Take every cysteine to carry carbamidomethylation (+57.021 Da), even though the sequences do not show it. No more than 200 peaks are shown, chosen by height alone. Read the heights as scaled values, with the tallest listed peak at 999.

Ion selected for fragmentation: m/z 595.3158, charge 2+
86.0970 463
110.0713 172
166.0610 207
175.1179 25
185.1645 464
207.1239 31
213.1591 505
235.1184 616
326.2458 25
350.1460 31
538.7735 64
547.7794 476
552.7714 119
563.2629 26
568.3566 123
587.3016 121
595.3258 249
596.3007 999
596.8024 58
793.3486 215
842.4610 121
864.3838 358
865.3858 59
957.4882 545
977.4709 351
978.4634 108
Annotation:
175.1179 → y1
563.2629 → y4
793.3486 → y6
864.3838 → y7
977.4709 → y8
213.1591 → b2
326.2458 → b3
185.1645 → a2
86.0970 → immonium L/I
865.3858 → y7 iso1
Proposed peptides:
- VLLATECEVR: almost certain
Mods: only the fixed ones
Monoisotopic mass: 1188.6173 Da
Mass error: -0.2 ppm
Matched intensity: 38%

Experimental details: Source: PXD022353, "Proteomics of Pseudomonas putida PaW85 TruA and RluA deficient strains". Origin (species): Pseudomonas putida KT2440. Sample conditions: strain: PaW85 (KT2440 isogenic); material: whole cells; genotype: rluA deletion; medium: M9 glucose + casamino acids; time: mid-log phase. Digest: trypsin. Measurements were performed with LTQ Orbitrap XL as the instrument.